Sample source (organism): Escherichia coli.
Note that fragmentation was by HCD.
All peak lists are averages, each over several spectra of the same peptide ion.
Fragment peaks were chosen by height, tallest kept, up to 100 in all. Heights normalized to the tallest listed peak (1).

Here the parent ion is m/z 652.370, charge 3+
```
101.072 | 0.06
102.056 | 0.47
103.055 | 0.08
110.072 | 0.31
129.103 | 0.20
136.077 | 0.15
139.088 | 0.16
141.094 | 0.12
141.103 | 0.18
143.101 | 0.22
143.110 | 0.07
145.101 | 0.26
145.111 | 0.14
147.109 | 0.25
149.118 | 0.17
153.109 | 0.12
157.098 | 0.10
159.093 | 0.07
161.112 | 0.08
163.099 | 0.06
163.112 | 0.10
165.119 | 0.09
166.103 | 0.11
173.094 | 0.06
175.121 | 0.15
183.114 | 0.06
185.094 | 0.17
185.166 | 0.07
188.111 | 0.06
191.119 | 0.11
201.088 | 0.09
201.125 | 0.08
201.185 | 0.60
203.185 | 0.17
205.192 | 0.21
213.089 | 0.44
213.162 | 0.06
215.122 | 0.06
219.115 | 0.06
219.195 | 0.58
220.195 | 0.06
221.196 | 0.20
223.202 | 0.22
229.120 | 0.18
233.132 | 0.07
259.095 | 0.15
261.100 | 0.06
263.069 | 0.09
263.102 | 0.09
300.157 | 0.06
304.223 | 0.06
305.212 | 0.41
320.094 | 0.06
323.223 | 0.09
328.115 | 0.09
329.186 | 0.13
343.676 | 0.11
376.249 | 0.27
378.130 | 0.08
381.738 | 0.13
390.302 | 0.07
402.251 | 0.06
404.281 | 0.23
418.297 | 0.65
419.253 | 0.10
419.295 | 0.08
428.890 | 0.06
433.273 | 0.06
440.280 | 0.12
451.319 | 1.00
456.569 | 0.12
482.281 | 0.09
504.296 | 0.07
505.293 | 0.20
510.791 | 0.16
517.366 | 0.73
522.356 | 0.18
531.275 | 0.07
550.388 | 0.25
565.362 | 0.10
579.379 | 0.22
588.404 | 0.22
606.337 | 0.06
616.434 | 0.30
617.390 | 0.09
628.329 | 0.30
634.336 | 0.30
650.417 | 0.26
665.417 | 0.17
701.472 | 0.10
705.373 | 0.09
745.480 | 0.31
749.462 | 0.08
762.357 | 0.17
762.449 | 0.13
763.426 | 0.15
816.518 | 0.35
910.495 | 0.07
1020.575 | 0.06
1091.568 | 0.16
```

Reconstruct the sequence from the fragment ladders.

With a charge of 3+, the precursor at m/z 652.370 amounts to 1954.088 Da as a neutral molecule.

With water plus a proton (19.018) as the starting point, the y ladder from the C-terminus reads:
y1 451.319: +432.301 = K(+304.21)
y2 550.388: +99.069 = V
y3 665.417: +115.029 = D
Interval from the last y ion to the full peptide (MH+): 1289.68 = a stretch of undetermined residues

Here is the b series, read from the N-terminus and starting from a proton (1.007):
b1 418.297: +417.290 = L/I with the terminal +304.21
b2 517.366: +99.069 = V
b3 616.434: +99.068 = V
b4 745.480: +129.046 = E
b5 816.518: +71.038 = A

Across the two ladders, b 816.518 to the complement of y 665.417: 474.17 = a stretch of undetermined residues

Putting the steps together: [+304.2054]-LVVEA{474.17}DVK[+304.2054]. This is not a full sequence. Each L may be isoleucine.

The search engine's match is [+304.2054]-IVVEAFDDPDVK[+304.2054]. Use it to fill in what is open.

474.17 Da is FDDP, whose residues add up to 474.175.
Its calculated mass is 1954.087 Da, and the precursor gives 1954.088.

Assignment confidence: 99%
Annotated peaks: 451.319 (y1), 517.366 (b2), 418.297 (b1), 102.056 (E immonium), 305.212 (whole tag), 816.518 (b5), 745.480 (b4), 616.434 (b3), 550.388 (y2), 665.417 (y3), 381.738 (y4^2+), 328.115 (DDP internal), 419.295 (b1 isotope), 378.130 (FDD internal), 390.302 (a1), 300.157 (VEA internal)